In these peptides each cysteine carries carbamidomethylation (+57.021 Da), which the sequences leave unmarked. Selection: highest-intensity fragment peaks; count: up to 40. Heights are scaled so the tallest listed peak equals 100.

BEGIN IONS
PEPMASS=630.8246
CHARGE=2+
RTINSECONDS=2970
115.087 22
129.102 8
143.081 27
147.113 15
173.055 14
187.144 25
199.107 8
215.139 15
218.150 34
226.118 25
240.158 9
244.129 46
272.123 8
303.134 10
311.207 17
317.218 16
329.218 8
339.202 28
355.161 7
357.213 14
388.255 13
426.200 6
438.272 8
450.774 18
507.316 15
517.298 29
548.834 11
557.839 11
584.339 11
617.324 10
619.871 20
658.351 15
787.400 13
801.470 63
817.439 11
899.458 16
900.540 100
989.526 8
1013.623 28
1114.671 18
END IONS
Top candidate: [Carbamyl]-EVTASLVGADAGK
Posterior probability: 0.40
Not ruled out: none of these (confidence 0.60)
Annotation: 244.129 = a2, 147.113 = y1, 173.055 = b1, 817.439 = y9, 617.324 = y7, 129.102 = y1-H2O, 989.526 = y11, 272.123 = b2, 355.161 = b3-H2O, 426.200 = b4-H2O

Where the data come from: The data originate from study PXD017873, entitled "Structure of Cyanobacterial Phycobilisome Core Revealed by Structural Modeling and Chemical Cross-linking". Taxonomy: Synechocystis sp. PCC 6803 substr. GT-S. The study aims to model the structure of the cyanobacterial phycobilisome core and its coupling to the photosystems. Isolated phycobilisome core preparations were cross-linked with an isotope-coded cross-linker, and the cross-links were identified by mass spectrometry. The cross-link restraints were combined with homology modeling. Conditions of this sample: treatment: BS3 chemical cross-linking. Enzyme used for proteolysis: trypsin. The data come from Q Exactive HF.